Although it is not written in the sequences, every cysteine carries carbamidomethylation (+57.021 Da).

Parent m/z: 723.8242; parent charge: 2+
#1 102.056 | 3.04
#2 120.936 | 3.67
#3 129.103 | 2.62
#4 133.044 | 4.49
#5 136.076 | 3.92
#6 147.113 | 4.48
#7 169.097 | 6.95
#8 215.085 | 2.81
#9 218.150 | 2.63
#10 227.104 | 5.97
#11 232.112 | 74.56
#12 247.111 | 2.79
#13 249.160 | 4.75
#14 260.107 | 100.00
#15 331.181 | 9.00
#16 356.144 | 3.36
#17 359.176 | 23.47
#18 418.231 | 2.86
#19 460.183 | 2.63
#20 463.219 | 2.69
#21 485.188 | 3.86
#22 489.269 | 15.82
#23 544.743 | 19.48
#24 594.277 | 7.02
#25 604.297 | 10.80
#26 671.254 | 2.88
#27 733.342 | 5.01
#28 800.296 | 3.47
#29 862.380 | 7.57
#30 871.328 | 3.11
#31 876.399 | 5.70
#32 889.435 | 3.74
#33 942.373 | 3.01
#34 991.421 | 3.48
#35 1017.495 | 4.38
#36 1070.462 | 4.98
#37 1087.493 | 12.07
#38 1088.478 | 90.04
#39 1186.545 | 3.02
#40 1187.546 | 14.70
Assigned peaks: {"y1 +K": 147.113, "y2 +A": 218.150, "y4 +EA": 418.231, "y5 +A": 489.269, "y6 +N[+0.9840]": 604.297, "y7 +E": 733.342, "y8 +E": 862.380, "y9 +E": 991.421, "y10 +P": 1088.478, "y10^2": 544.743, "y11 +V": 1187.546, "y11^2": 594.277, "b2 +CV": 260.107, "b3 +V": 359.176, "y1-18": 129.103, "y10-18": 1070.462, "a1": 133.044, "a2": 232.112, "a3": 331.181, "int(PE)": 227.104, "int(PEE)": 356.144, "int(PEEE)": 485.188, "int(PEEEN[+0.9840]A)": 671.254, "imm E": 102.056}
Proposed peptide: CVVPEEEN[+0.9840]AEAAK
Reliability: 0.99
Not ruled out: none in contention
Formula: C59H95N15O25S
Precursor mass error: -0.4 ppm
Bond coverage: 10 of 12
From protein: Serine-threonine kinase receptor-associated protein (STRAP, Q5ZL33)
Organism: Gallus gallus
Precursor neutral mass: 1445.634 Da

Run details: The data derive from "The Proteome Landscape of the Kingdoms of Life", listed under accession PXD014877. Conditions of this sample: organism: Gallus gallus; fraction: high-pH fraction 7. The protein sample was treated with trypsin for digestion. Fragmentation: HCD; instrument: Q Exactive.